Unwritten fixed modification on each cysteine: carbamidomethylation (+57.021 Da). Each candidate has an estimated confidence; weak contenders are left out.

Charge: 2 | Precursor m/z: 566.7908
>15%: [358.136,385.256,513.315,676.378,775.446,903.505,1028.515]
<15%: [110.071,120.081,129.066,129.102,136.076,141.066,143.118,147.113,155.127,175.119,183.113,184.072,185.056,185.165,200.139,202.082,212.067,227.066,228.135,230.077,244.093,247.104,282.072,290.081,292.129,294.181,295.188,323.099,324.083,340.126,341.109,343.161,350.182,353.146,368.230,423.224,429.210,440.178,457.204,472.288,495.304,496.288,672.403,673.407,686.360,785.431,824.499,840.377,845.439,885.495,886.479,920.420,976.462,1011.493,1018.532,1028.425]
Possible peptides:
- NDQVYQPLR, 99%
Mods: none
Elemental formula: C49H77N15O16
Theoretical neutral mass: 1131.5673 Da
Precursor mass error: -0.2 ppm
Bond coverage: 7 of 8
Source protein: T-cell surface glycoprotein CD3 delta chain (CD3D, P04234)
Position in protein: 145-153
Stretches of unproven order: P7-L8
Peak identities: {"y5": 676.378, "y6": 775.446, "y3": 385.256, "b3": 358.136, "y7": 903.505, "y4": 513.315, "b2": 230.077, "b4": 457.204, "b3-NH3": 341.109, "y7-NH3": 886.479, "y1": 175.119, "a2": 202.082, "internal DQ": 244.093, "y3-NH3": 368.230, "imm Y": 136.076, "b3-H2O": 340.126, "a4": 429.210, "y8": 1018.532, "y4-NH3": 496.288, "internal YQ": 292.129, "internal QV-CO": 200.139, "y4-H2O": 495.304, "b4-NH3": 440.178, "internal QV": 228.135, "internal DQV": 343.161, "b2-H2O": 212.067}

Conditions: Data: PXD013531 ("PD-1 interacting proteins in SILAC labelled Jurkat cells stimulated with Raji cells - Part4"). In terms of species, the sample is from Homo sapiens. Sample details: strain: Jurkat T cells with heavy-labelled Raji B cells; material: PD-1-OST affinity-purified complexes from cell lysate; extract: Strep-Tactin affinity purification. Digestion: trypsin. The instrument used was Orbitrap Fusion Lumos. The software merged each recognised isotope cluster into one peak at charge 1.